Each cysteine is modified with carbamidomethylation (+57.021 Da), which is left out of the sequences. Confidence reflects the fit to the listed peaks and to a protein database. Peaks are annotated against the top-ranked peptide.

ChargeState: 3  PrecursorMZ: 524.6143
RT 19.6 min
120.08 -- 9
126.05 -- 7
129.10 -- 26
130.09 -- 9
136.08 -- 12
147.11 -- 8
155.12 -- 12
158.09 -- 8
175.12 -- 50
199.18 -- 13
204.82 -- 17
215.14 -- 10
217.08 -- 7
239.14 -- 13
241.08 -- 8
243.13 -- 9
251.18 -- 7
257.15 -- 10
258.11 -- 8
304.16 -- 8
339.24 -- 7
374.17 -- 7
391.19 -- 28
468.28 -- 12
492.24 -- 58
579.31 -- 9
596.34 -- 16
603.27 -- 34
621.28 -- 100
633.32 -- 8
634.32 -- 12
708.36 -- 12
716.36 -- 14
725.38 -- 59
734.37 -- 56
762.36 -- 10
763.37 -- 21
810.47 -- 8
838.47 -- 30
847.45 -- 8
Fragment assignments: 175.12: y1 +R | 304.16: y2 +E | 391.19: y3 +S | 492.24: y4 +T | 621.28: y5 +E | 734.37: y6 +I | 847.45: y7 +L | 155.12: b1 +(+26.02)-K | 339.24: b3 +LA | 468.28: b4 +E | 596.34: b5 +Q | 725.38: b6 +E | 838.47: b7 +L | 158.09: y1-NH3 | 374.17: y3-NH3 | 603.27: y5-H2O | 716.36: y6-H2O | 251.18: b2-NH3 | 579.31: b5-NH3 | 708.36: b6-NH3 | 810.47: a7 | 215.14: EL-CO internal | 217.08: SE internal | 243.13: EL internal | 258.11: EQ internal
Proposed sequence: (+26.02)-KLAEQELIETSER
Match confidence: very likely, 90%
Precursor error: +0.5 ppm | Cleavages seen: 11 of 12 | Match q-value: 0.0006 | Measured neutral mass: 1570.821 Da

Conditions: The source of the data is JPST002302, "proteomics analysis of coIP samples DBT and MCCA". The biological material was derived from Mus musculus. The sample: genotype: wild type; treatment: IgG control pull-down. Digestion was done with trypsin. Instrument used: Q Exactive. Fragmentation used: HCD.